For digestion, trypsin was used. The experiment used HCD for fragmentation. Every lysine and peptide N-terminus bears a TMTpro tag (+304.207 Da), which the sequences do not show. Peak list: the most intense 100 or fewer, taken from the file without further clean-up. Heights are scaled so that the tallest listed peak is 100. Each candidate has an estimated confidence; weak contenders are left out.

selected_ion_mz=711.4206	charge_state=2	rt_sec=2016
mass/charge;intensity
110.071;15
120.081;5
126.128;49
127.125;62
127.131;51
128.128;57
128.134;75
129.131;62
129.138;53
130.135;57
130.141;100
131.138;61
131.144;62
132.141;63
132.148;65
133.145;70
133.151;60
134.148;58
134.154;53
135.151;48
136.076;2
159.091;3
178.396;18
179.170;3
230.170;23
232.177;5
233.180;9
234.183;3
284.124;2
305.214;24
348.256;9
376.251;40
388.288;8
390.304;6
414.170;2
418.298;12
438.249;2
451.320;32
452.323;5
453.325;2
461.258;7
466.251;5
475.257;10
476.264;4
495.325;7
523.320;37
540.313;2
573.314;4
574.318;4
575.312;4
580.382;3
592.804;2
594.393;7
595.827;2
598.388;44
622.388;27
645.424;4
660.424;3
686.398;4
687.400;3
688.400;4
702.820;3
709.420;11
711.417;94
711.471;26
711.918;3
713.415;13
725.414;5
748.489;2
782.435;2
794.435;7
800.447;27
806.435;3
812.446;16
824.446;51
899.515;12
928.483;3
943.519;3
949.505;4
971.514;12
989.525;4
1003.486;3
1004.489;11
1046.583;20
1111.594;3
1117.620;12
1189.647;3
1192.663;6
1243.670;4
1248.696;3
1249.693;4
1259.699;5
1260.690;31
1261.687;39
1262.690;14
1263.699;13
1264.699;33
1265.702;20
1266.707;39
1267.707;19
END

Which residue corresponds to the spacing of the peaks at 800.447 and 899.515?
The gap comes to 99.068. The residue that fits is valine (V), residue mass 99.068.

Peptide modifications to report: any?
None.

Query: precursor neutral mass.
1420.827 Da, obtained as 2 × (m/z − 1.00728).

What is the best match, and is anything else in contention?
#1 AFVSDFK: 99%

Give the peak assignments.
tag reporter	130.141
precursor^2	711.417
tag reporter	128.134
tag reporter	133.145
tag reporter	132.148
tag reporter	132.141
tag reporter	127.125
tag reporter	129.131
tag reporter	131.144
tag reporter	131.138
tag reporter	133.151
tag reporter	134.148
tag reporter	130.135
tag reporter	128.128
tag reporter	134.154
tag reporter	129.138
b5	824.446
tag reporter	127.131
tag reporter	126.128
tag reporter	135.151
y2	598.388
b1	376.251
b2	523.320
y1	451.320
b3	622.388
y4	800.447
whole tag	305.214
y6	1046.583
y3	713.415
y5	899.515
b6	971.514
b4	709.420
a1	348.256
a2	495.325
a3	594.393
imm. F	120.081
y1 iso1	452.323
a6	943.519
precursor^2 iso1	711.918
b5-H2O	806.435
y4-H2O	782.435
y1 iso2	453.325

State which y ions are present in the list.
y1, y2, y3, y4, y5 and y6.

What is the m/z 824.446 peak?
The peak at m/z 824.446 is the ion b5, which here means the first 5 residues (AFVSD), charge 1+.

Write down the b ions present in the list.
b1, b2, b3, b4, b5 and b6.

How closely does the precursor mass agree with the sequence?
Using the theoretical m/z of 711.4178, one obtains an error of +3.9 ppm.